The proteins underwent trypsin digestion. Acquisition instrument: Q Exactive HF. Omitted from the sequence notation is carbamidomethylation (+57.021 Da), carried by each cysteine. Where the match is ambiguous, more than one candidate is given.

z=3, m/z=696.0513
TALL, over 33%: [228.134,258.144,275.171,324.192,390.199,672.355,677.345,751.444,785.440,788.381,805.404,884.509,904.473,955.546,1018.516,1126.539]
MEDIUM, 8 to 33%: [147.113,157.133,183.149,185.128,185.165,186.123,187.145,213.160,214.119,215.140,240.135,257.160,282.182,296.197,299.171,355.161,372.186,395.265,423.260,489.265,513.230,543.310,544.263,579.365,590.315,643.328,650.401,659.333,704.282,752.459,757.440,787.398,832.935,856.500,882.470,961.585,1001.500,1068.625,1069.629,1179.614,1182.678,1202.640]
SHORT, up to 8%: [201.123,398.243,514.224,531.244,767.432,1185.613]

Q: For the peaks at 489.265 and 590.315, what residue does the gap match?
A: The residue matching the gap of 101.050 is threonine (T), residue mass 101.048.

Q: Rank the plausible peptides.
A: KLTAEELVALNVQSTVDQK [confident, 99%]

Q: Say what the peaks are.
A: y1 (147.113), int(AL-CO) (157.133), int(AL) (185.128), int(LV-CO) (185.165), int(NV-CO) (186.123), int(LT-CO) (187.145), int(TV) (201.123), int(LV) (213.160), int(NV) (214.119), int(LT) (215.140), int(LN) (228.134), y2-H2O (257.160), y2-NH3 (258.144), y2 (275.171), int(ALN) (299.171), y3-H2O (372.186), y3 (390.199), int(VALN) (398.243), y4 (489.265), b5 (543.310), y5 (590.315), y6-H2O (659.333), b6 (672.355), y6 (677.345), a7 (757.440), b7-H2O (767.432), b7 (785.440), y7-H2O (787.398), y7-NH3 (788.381), y7 (805.404), b8 (884.509), y8 (904.473), b9 (955.546), y9 (1018.516), b10 (1068.625), b10 isotope (1069.629), b11 (1182.678), y11-NH3 (1185.613), y11 (1202.640)

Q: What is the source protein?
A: Glycine/betaine ABC transporter permease (MLI01_00620, A0A4Y4B4G6, Microbacterium maritypicum), residues 270 to 288.

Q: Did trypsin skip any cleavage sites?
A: 1 altogether: after K1.

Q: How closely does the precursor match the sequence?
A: Theory gives m/z 696.0512; the error is then +0.2 ppm.